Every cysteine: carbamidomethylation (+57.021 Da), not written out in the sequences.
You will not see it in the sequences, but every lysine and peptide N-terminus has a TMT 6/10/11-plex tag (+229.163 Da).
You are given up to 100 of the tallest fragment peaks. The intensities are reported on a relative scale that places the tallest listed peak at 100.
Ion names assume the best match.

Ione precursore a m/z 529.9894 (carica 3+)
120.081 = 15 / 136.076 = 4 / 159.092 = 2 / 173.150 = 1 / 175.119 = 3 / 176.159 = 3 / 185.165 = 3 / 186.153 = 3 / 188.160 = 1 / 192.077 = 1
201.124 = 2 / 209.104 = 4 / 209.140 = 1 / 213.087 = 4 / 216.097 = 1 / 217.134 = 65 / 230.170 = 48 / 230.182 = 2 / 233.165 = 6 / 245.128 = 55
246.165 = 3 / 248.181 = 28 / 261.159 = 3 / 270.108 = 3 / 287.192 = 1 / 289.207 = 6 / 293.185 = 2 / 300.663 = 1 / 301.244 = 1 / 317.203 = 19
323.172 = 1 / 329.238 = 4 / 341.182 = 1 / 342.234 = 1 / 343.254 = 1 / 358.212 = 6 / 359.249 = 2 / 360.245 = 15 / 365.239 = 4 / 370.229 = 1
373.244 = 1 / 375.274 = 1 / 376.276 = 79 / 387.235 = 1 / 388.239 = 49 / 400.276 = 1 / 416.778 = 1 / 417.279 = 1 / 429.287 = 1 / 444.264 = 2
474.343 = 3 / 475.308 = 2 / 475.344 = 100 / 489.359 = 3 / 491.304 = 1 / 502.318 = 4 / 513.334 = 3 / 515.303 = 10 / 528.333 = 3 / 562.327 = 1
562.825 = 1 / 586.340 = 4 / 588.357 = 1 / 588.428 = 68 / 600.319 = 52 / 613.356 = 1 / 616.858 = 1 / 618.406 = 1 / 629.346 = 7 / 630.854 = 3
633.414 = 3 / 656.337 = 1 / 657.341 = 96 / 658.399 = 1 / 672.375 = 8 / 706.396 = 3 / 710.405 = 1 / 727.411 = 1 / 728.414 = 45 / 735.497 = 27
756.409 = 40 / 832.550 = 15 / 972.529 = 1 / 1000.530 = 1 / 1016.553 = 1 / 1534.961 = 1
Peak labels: {"y1": 376.276, "y2": 475.344, "y3": 588.428, "y4": 735.497, "y5": 832.550, "y5++": 416.778, "b1": 317.203, "b2": 388.239, "b4": 600.319, "b5": 657.341, "b6": 756.409, "b8": 1000.530, "y1-NH3": 359.249, "b2-H2O": 370.229, "a1": 289.207, "a2": 360.245, "a5": 629.346, "a6": 728.414, "a8": 972.529, "int PD": 213.087, "int PF-CO": 217.134, "int FI-CO": 233.165, "int PF": 245.128, "int FI": 261.159, "int PDG": 270.108, "int PFI": 358.212, "Imm-F": 120.081, "cleaved tag": 230.170}
Peptide: SAPDGVPFIVK
Reliability: 99%
PTMs: only the fixed ones; Monoisotopic mass: 1586.9438 Da; Backbone bonds with an ion: 9 of 10; Species: Homo sapiens; Measured neutral mass: 1586.946 Da

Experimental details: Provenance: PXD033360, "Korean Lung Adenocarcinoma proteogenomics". In terms of species, the sample is from Homo sapiens. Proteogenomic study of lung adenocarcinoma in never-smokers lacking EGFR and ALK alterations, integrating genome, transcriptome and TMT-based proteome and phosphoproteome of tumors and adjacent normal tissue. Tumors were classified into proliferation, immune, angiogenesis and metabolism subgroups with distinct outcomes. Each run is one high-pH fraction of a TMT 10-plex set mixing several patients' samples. Recorded for this sample: material: lung tissue; clinical group: never-smoker lung adenocarcinoma without EGFR or ALK alteration; extract: tryptic peptides, high-pH reversed-phase fraction, global proteome; fraction: 8. Cleaved with trypsin. Instrument = Q Exactive; fragmentation = HCD.